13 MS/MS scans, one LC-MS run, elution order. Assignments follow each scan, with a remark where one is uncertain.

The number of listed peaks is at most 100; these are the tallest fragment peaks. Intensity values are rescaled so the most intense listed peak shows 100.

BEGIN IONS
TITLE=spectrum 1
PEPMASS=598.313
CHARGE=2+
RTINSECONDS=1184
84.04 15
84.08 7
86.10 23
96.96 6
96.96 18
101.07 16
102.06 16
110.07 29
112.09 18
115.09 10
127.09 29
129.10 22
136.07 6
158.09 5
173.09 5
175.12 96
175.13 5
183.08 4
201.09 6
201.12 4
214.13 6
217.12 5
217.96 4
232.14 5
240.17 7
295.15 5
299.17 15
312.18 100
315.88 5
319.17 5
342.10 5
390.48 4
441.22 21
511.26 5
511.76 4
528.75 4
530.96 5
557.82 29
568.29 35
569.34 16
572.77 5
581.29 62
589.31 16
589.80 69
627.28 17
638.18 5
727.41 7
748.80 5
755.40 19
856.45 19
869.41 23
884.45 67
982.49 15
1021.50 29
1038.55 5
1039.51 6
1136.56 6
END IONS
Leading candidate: [+57.0215]-RLLEGEEHR
Certainty: 0.80
Other contenders: none of these (confidence 0.20)
Neutral mass: 1194.611 Da
What each peak is: 84.04 imm(E-H2O); 86.10 imm(L/I); 102.06 imm(E); 110.07 imm(H); 112.09 imm(R-NH3); 158.09 y1-NH3; 175.12 y1; 214.13 b1; 295.15 y2-NH3; 312.18 y2; 441.22 y3; 511.26 b8 2+; 569.34 b4; 589.31 prec-H2O 2+; 589.80 prec-NH3 2+; 627.28 y5; 727.41 a6; 755.40 b6; 856.45 a7; 869.41 y7; 884.45 b7; 982.49 y8; 1021.50 b8

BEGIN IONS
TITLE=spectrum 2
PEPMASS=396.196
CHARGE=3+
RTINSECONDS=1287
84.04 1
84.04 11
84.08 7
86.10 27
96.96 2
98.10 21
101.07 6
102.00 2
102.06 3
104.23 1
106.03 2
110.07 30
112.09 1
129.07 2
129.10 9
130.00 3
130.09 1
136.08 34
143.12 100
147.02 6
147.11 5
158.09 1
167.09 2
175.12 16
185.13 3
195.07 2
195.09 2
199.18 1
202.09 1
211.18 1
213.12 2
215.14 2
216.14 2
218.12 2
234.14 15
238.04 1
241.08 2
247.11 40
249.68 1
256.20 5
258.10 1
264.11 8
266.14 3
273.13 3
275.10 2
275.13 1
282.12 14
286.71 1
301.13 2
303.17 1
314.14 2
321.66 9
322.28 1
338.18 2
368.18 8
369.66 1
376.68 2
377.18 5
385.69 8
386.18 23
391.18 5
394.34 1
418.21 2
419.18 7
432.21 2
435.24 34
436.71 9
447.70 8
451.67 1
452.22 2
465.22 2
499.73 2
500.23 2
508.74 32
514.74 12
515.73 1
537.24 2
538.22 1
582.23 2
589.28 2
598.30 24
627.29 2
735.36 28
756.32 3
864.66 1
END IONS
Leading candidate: [+57.0215]-ISGHHYPYR
Certainty: 0.75
Other contenders: none of these (confidence 0.25)
Neutral mass: 1185.566 Da
What each peak is: 86.10 imm(L/I); 110.07 imm(H); 112.09 imm(R-NH3); 136.08 imm(Y); 143.12 a1; 158.09 y1-NH3; 175.12 y1; 218.12 y3 2+; 264.11 SGH-H2O internal; 273.13 HY-CO internal; 275.13 HH internal; 282.12 SGH internal; 301.13 HY internal; 338.18 y2; 368.18 y5 2+; 376.68 b6 2+; 418.21 y3-NH3; 419.18 SGHH internal; 435.24 y3; 436.71 y6 2+; 452.22 b4; 465.22 y7 2+; 499.73 y8-H2O 2+; 500.23 y8-H2O 2+ iso1; 508.74 y8 2+; 589.28 b5; 598.30 y4; 735.36 y5

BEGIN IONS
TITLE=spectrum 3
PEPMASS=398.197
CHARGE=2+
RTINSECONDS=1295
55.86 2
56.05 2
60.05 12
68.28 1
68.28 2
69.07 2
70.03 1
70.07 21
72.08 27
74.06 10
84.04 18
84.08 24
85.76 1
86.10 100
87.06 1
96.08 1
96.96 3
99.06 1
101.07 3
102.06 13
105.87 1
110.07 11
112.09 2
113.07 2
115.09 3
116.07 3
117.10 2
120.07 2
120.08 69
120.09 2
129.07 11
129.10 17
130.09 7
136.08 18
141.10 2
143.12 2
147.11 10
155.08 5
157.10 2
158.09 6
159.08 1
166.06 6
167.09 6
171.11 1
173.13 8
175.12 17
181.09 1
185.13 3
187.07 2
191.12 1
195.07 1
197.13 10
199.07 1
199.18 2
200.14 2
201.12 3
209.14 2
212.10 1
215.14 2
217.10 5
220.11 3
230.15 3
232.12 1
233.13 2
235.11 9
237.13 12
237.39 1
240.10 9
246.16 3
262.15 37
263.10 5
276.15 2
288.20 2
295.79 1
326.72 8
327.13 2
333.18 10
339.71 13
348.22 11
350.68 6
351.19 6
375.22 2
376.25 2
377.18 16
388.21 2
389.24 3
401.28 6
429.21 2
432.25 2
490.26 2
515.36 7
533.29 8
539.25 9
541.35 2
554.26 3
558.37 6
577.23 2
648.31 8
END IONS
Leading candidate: FDTVADK
Certainty: 0.65
Other contenders: none of these (confidence 0.35)
Neutral mass: 794.379 Da
What each peak is: 72.08 imm(V); 74.06 imm(T); 84.08 imm(K-NH3); 120.08 imm(F); 129.10 y1-H2O; 130.09 y1-NH3; 147.11 y1; 235.11 a2; 263.10 b2; 333.18 y3; 432.25 y4; 533.29 y5; 648.31 y6

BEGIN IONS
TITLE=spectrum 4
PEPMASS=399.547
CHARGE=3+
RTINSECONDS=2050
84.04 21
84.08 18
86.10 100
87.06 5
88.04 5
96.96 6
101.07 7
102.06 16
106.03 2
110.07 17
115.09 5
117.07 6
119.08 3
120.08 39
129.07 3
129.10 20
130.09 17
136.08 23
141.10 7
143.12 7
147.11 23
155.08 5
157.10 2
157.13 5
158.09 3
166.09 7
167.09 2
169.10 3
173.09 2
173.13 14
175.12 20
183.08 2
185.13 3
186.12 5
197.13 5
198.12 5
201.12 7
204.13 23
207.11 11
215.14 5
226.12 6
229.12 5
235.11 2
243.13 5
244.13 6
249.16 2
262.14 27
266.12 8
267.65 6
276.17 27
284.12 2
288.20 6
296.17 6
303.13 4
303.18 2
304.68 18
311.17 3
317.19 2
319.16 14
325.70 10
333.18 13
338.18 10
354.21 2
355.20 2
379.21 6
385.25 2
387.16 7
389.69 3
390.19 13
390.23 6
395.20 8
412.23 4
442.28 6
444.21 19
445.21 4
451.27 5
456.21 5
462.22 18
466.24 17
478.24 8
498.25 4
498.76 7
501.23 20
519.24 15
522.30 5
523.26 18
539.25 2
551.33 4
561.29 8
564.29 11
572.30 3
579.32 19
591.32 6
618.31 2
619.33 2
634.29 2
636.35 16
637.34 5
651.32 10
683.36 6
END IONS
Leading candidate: SLH[+57.0215]QLVEADK
Certainty: 0.55
Other contenders: SLHQLVE[+57.0215]ADK (confidence 0.15); none of these (confidence 0.30)
Too few site-determining ions to place the modification firmly.
Neutral mass: 1195.619 Da
What each peak is (best match): 84.04 imm(E-H2O); 84.08 imm(K-NH3); 86.10 imm(L/I); 88.04 imm(D); 101.07 imm(Q); 102.06 imm(E); 110.07 imm(H); 129.10 y1-H2O; 130.09 y1-NH3; 147.11 y1; 167.09 y3 2+; 173.13 a2; 201.12 b2; 244.13 y2-H2O; 262.14 y2; 333.18 y3; 395.20 b3; 444.21 y4-H2O; 462.22 y4; 498.76 y8 2+; 523.26 b4; 561.29 y5; 619.33 b5-NH3; 636.35 b5

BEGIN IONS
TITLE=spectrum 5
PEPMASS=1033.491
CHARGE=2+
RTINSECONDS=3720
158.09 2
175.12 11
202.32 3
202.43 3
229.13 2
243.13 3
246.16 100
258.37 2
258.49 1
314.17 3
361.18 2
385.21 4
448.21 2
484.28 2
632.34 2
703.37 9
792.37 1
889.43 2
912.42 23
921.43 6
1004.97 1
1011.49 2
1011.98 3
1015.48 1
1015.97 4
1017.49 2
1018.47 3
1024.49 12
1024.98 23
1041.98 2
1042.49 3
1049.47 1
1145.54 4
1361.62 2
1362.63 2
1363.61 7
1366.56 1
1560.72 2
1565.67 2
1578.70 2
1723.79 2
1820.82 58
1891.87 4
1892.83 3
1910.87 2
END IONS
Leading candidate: no confident match
Neutral mass: 2064.967 Da

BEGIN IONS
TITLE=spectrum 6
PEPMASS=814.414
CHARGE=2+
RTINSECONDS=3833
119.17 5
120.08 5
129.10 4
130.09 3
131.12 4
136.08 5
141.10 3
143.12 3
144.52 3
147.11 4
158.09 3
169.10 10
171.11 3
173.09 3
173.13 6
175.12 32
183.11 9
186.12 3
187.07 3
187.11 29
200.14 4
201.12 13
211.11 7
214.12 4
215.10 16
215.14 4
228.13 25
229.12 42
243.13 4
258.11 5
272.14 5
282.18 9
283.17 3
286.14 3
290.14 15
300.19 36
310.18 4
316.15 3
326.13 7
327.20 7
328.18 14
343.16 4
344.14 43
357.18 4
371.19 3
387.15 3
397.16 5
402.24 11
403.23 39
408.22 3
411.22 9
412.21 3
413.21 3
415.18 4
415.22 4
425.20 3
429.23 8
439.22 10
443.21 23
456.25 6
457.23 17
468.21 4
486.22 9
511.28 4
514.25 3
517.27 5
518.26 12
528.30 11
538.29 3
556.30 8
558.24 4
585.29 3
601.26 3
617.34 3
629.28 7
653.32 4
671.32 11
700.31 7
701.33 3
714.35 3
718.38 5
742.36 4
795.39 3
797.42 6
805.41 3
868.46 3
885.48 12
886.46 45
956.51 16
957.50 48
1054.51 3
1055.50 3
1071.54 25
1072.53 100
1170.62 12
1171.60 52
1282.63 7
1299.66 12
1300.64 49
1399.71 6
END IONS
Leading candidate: LN[+0.9840]VEVDAAPTVDLN[+0.9840]R
Certainty: 0.98
PTMs: deamidation on N2 and deamidation on N14
Elemental formula: C69H114N18O27
Protein match: Keratin, type I cuticular Ha1 (KRT31, Q15323)
Neutral mass: 1626.813 Da
Order not fixed by the main ion series: L1-N2
What each peak is: 141.10 AP-CO internal; 158.09 y1-NH3; 169.10 AP internal; 175.12 y1; 187.07 DA internal; 187.11 N[+0.9840]V-CO internal; 201.12 a2; 211.11 b2-H2O; 215.10 N[+0.9840]V internal; 229.12 b2; 258.11 DAA internal; 272.14 y2-H2O; 286.14 VDA internal; 290.14 y2; 300.19 a3; 310.18 b3-H2O; 316.15 TVD internal; 326.13 N[+0.9840]VE-H2O internal; 328.18 b3; 344.14 N[+0.9840]VE internal; 357.18 VDAA internal; 403.23 y3; 408.22 y7 2+; 413.21 PTVD internal; 415.18 EVDA internal; 429.23 a4; 439.22 b4-H2O; 443.21 N[+0.9840]VEV internal; 457.23 b4; 518.26 y4; 528.30 a5; 538.29 b5-H2O; 556.30 b5; 617.34 y5; 653.32 b6-H2O; 671.32 b6; 718.38 y6; 742.36 b7; 795.39 b8-H2O; 797.42 y7-H2O; 805.41 prec-H2O 2+; 868.46 y8-H2O; 886.46 y8; 957.50 y9; 1054.51 y10-H2O; 1055.50 y10-NH3; 1072.53 y10; 1171.60 y11; 1282.63 y12-H2O; 1300.64 y12; 1399.71 y13

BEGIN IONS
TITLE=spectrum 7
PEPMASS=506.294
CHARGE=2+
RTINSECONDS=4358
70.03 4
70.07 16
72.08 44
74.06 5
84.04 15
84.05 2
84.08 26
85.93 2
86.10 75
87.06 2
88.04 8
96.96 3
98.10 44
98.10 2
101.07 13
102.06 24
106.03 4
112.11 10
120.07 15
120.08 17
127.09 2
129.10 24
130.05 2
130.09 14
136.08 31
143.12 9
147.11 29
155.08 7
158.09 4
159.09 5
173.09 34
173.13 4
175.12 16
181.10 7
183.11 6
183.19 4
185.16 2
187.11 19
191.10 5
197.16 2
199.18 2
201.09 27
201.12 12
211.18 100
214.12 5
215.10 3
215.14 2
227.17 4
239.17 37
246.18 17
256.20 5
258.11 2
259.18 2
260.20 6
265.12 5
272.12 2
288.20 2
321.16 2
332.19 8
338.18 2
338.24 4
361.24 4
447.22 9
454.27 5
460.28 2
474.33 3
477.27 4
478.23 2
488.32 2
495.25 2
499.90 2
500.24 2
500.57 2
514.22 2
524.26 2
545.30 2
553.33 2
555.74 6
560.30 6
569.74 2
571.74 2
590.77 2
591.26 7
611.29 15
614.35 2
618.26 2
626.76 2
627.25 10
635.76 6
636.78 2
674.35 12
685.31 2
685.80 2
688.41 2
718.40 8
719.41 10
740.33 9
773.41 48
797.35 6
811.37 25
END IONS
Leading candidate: [+26.0157]-LVVNIDNAK
Certainty: 0.85
Other contenders: none of these (confidence 0.15)
PTMs: an acetaldehyde adduct on the N-terminus
Protein match: Keratin, type I cuticular Ha4 (KRT34, O76011)
Neutral mass: 1010.573 Da
Order not fixed by the main ion series: L1-V2, N7-A8
What each peak is: 72.08 imm(V); 84.08 imm(K-NH3); 86.10 imm(L/I); 87.06 imm(N); 88.04 imm(D); 112.11 a1; 129.10 y1-H2O; 130.09 y1-NH3; 147.11 y1; 201.12 y2-NH3; 211.18 a2; 239.17 b2; 332.19 y3; 338.24 b3; 447.22 y4; 560.30 y5; 674.35 y6; 773.41 y7

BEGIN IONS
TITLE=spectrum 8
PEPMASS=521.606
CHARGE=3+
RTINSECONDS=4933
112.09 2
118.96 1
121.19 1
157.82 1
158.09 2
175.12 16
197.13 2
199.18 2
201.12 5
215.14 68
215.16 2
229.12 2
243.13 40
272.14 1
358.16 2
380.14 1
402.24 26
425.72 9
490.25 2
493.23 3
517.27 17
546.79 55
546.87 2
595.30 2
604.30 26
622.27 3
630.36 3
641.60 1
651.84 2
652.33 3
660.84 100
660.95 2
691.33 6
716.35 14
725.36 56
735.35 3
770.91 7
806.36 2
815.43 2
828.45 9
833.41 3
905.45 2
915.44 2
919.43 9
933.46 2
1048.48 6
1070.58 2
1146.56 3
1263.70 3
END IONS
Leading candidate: IELDIEPTIDLNR + a sodium ion in place of a proton (+21.982 Da) (site open)
Certainty: 0.90
Neutral mass: 1561.796 Da
What each peak is: 112.09 imm(R-NH3); 158.09 y1-NH3; 175.12 y1; 201.12 LD-CO internal; 215.14 a2; 229.12 LD internal; 243.13 b2; 272.14 y2-NH3; 358.16 ELD internal; 380.14 DIE[+21.9819] internal; 402.24 y3; 490.25 y8 2+; 493.23 LDIE[+21.9819] internal; 517.27 y4; 546.79 y9 2+; 604.30 y10 2+; 630.36 y5; 651.84 y11-H2O 2+; 660.84 y11 2+; 716.35 y12-H2O 2+; 725.36 y12 2+; 735.35 b6; 828.45 y7; 915.44 b8-H2O; 933.46 b8

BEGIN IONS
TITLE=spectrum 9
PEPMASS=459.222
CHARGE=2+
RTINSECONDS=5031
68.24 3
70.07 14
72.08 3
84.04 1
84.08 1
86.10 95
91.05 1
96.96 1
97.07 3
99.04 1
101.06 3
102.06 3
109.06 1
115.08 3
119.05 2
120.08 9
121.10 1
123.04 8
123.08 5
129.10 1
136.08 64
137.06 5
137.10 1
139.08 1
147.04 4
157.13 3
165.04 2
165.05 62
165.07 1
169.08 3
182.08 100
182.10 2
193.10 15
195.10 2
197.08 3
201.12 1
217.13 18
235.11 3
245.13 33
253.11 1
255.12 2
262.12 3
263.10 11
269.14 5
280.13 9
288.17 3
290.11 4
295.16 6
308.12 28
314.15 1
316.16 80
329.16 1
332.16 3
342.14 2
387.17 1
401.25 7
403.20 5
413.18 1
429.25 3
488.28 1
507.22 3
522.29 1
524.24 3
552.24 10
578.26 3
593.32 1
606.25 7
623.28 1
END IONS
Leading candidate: [+57.0215]-YSPFALY
Certainty: 0.55
Other contenders: none of these (confidence 0.45)
Neutral mass: 916.429 Da
What each peak is: 70.07 imm(P); 86.10 imm(L/I); 120.08 imm(F); 136.08 imm(Y); 182.08 y1; 193.10 a1; 217.13 PF-CO internal; 245.13 PF internal; 280.13 a2; 290.11 b2-H2O; 295.16 y2; 308.12 b2; 314.15 SPF-H2O internal; 316.16 PFA internal; 332.16 SPF internal; 387.17 b3-H2O; 403.20 SPFA internal; 429.25 PFAL internal; 524.24 a4; 552.24 b4; 623.28 b5

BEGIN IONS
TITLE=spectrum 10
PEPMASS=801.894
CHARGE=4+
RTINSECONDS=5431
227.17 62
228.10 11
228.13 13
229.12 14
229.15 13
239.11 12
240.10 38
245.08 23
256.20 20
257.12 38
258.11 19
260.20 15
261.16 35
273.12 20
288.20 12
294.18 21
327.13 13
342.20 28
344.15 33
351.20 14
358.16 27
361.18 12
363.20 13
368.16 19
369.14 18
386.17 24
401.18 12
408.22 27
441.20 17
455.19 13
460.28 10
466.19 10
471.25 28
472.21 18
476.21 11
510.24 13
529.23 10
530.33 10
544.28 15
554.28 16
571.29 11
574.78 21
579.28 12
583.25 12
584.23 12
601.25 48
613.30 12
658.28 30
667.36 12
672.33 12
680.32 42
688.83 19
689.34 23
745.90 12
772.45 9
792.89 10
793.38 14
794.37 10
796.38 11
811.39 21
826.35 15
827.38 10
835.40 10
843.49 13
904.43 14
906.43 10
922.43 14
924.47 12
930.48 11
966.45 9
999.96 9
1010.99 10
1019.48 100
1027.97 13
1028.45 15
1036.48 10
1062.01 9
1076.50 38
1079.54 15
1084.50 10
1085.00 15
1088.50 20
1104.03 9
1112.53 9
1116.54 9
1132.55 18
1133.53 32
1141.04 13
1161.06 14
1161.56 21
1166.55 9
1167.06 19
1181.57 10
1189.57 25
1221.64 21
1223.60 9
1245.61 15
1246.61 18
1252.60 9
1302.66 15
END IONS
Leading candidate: [+27.9949]-QTEELNKQVVSSSEQLQSC[+57.0215]QTEIIELR
Certainty: 0.25
Other contenders: none of these (confidence 0.75)
Neutral mass: 3203.547 Da
What each peak is: 240.10 b2-H2O; 258.11 b2; 288.20 y2; 369.14 b3-H2O; 530.33 y4; 680.32 y11-NH3 2+; 688.83 y11 2+; 689.34 y11 2+ iso1; 772.45 y6; 794.37 b14 2+; 906.43 b16-NH3 2+; 1166.55 b20 2+; 1167.06 b20 2+ iso1

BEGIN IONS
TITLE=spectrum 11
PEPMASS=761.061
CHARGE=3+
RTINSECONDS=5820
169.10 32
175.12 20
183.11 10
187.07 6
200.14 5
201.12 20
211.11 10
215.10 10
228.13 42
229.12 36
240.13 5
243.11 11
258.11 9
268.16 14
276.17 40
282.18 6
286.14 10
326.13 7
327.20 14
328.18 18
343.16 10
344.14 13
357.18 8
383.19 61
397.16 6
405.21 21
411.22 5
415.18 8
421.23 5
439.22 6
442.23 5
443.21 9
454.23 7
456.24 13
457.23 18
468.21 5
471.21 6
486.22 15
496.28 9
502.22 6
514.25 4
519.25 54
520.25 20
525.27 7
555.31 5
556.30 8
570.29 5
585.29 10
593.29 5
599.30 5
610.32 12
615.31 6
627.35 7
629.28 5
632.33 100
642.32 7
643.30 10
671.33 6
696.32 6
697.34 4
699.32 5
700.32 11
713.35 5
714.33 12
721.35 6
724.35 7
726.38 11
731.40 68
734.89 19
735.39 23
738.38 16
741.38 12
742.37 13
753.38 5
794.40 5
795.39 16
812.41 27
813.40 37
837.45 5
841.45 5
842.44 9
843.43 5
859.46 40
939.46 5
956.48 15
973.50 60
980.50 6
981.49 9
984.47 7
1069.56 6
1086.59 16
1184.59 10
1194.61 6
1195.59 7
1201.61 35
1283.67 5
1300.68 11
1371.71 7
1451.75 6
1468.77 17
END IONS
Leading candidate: LN[+0.9840]VEVDAAPAVDLNQVLNETR
Certainty: 0.60
Other contenders: LNVEVDAAPAVDLNQVLNETR picked at isotope +1 (confidence 0.15); none of these (confidence 0.25)
Deamidation and a 13C precursor both add about 1 Da.
Neutral mass: 2280.161 Da
What each peak is (best match): 169.10 AP internal; 175.12 y1; 187.07 DA internal; 200.14 LN-CO internal; 201.12 a2; 211.11 b2-H2O; 215.10 N[+0.9840]V internal; 228.13 LN internal; 229.12 b2; 240.13 AAP internal; 243.11 NQ internal; 258.11 DAA internal; 268.16 PAV internal; 276.17 y2; 286.14 VDA internal; 326.13 N[+0.9840]VE-H2O internal; 327.20 VLN internal; 328.18 b3; 343.16 DLN internal; 344.14 N[+0.9840]VE internal; 357.18 LNE internal; 383.19 PAVD internal; 405.21 y3; 415.18 EVDA internal; 421.23 y7-H2O 2+; 439.22 b4-H2O; 442.23 VDLN internal; 443.21 N[+0.9840]VEV internal; 456.24 VLNE internal; 457.23 b4; 502.22 y4-NH3; 519.25 y4; 556.30 b5; 610.32 PAVDLN internal; 615.31 y5-NH3; 632.33 y5; 671.33 b6; 724.35 b7-H2O; 726.38 y13-NH3 2+; 731.40 y6; 734.89 y13 2+; 735.39 y13 2+ iso1; 742.37 b7; 795.39 b8-H2O; 813.40 b8; 841.45 y7-H2O; 842.44 y7-NH3; 859.46 y7; 956.48 y8-NH3; 973.50 y8; 981.49 b10; 1069.56 y9-NH3; 1086.59 y9; 1184.59 y10-NH3; 1195.59 b12; 1201.61 y10; 1300.68 y11; 1371.71 y12; 1451.75 y13-NH3; 1468.77 y13

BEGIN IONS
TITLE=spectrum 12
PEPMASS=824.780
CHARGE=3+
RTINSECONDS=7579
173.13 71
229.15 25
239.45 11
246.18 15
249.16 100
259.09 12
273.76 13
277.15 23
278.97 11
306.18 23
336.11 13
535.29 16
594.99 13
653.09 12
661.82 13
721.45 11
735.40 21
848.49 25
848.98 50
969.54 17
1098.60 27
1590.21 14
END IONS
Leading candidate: no reliable match
Neutral mass: 2471.318 Da

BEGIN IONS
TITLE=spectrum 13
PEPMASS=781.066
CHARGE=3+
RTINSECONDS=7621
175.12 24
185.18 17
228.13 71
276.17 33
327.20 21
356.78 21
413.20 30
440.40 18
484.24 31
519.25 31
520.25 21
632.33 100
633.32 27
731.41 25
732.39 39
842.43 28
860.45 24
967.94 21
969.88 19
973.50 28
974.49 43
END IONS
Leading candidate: LNVEVDTAPTVDLNQ[+0.9840]VLNETR
Certainty: 0.30
Other contenders: LNVEVDTAPTVDLNQVLN[+0.9840]ETR (confidence 0.05); none of these (confidence 0.65)
Too few site-determining ions to place the modification firmly.
Neutral mass: 2340.176 Da
What each peak is (best match): 175.12 y1; 228.13 b2; 276.17 y2; 327.20 b3; 413.20 PTVD internal; 519.25 y4; 632.33 y5; 731.41 y6; 842.43 b8; 860.45 y7; 974.49 y8

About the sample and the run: This one is from Homo sapiens. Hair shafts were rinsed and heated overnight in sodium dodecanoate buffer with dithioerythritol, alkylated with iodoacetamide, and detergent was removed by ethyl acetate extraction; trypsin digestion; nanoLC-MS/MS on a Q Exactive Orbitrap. Protease used: trypsin. Spectra from Q Exactive, fragmentation method HCD.